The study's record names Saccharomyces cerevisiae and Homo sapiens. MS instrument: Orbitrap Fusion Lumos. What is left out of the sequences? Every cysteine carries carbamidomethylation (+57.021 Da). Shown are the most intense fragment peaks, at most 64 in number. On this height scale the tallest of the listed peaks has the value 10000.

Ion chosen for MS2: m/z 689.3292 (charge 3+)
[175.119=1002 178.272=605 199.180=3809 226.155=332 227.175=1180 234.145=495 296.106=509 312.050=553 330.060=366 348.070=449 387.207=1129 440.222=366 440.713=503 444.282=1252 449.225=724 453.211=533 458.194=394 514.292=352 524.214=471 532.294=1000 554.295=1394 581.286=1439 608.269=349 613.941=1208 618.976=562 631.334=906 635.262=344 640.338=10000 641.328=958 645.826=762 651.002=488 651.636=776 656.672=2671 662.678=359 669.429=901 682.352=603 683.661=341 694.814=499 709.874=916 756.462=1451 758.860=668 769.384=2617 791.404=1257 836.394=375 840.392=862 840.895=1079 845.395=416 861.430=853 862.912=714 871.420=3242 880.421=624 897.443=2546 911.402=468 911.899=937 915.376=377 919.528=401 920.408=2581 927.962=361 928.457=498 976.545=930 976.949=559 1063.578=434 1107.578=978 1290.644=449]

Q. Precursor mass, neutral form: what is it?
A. (m/z − 1.00728) × 3 = 2064.966 Da.

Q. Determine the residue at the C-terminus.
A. R = arginine.

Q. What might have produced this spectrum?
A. LLCYKNS(+79.97)PIQSTKYDR
ID confidence: high, 99%

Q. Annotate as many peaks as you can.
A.
y1: 175.12
a2: 199.18
b2: 227.18
b3: 387.21
y7-18(2+): 440.22
y7-17(2+): 440.71
y7(2+): 449.23
y3: 453.21
y9(2+): 554.30
y14(3+): 613.94
y11-98(2+): 645.83
y15(3+): 651.64
p-98(3+): 656.67
y5: 682.35
p-17(3+): 683.66
y11(2+): 694.81
y12-98(2+): 709.87
y12(2+): 758.86
y6: 769.38
y13-98(2+): 791.40
y13(2+): 840.39
y13(2+) iso1: 840.90
b7-98: 861.43
y14-98(2+): 871.42
y7-17: 880.42
y7: 897.44
y14-18(2+): 911.40
y14-17(2+): 911.90
y14(2+): 920.41
y15-98(2+): 927.96
y15-98(2+) iso1: 928.46
y15(2+): 976.95
y9: 1107.58
y11-98: 1290.64